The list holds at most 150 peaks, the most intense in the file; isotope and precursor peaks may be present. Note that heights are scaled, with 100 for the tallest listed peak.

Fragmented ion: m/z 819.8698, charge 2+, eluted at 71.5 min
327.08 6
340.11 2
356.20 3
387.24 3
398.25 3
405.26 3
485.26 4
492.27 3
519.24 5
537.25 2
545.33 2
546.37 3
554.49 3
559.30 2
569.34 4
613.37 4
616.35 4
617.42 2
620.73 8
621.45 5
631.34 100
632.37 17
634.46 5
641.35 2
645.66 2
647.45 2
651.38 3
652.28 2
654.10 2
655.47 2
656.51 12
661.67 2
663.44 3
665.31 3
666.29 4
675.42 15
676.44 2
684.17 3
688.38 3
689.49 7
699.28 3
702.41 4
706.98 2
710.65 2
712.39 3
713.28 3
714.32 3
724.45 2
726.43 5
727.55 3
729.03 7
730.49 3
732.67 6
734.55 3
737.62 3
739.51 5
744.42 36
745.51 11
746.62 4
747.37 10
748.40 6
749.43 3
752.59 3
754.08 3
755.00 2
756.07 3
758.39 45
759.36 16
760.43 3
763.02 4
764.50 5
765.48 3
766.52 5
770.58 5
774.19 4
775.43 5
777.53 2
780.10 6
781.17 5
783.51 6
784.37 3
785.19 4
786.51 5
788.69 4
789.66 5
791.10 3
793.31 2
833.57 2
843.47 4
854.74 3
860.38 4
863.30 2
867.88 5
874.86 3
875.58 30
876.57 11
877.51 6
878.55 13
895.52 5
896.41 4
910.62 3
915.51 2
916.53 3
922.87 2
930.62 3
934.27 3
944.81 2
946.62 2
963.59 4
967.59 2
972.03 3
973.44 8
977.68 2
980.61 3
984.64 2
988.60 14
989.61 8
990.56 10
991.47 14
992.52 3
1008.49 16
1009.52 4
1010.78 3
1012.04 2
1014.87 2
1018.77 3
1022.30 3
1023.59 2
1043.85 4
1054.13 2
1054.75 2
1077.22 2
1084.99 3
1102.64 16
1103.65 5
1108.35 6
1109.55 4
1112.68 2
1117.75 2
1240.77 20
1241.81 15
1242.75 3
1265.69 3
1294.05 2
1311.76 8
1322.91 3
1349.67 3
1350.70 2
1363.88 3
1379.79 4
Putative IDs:
- GN(deam)SGGYNLMLPEEEK 0.90
Mods: deamidation on N2
Monoisotopic mass: 1637.7243 Da
Precursor mass error: +0.5 ppm
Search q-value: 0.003
Protein: ATP-dependent zinc metalloprotease FtsH (ftsH, Q601M7)
Position in protein: 517-531
Organism: Mesomycoplasma hyopneumoniae
Observed mass: 1637.725 Da
Order taken from the database: G1-S3, P11-E12, E13-K15
Assignments:
356.20: b5-H2O
387.24: y3-H2O
405.26: y3
519.24: b6-H2O
537.25: b6
613.37: y5-H2O
631.34: y5
632.37: y5 13C
651.38: b7
726.43: y6-H2O
727.55: y6-H2O 13C
744.42: y6
745.51: y6 13C
747.37: b8-NH3
748.40: b8-NH3 13C
875.58: y7
876.57: y7 13C
988.60: y8
989.61: y8 13C
990.56: b10-H2O
991.47: b10-NH3
992.52: b10-NH3 13C
1008.49: b10
1009.52: b10 13C
1102.64: y9
1103.65: y9 13C
1265.69: y10
1379.79: y12

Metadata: Species in the dataset: Mesomycoplasma hyopneumoniae 232 and Mycoplasma feriruminatoris. Washed cell pellets lysed in urea or SDS (FASP) buffer, reduced, alkylated, digested with Lys-C then trypsin, C18 desalted; nanoLC C18 120 min gradient on LTQ-Orbitrap Velos Pro, positive DDA top-20 CID. The sample: strain: 232; material: cells; medium: Hayflick medium without glucose with 0.5% sodium pyruvate; time: 48 h growth. Peptides were generated by digestion with trypsin. The measurements used LTQ Orbitrap Velos as the mass spectrometer and CID for fragmentation. Fragments were measured at unit resolution, so match them within 0.5 m/z.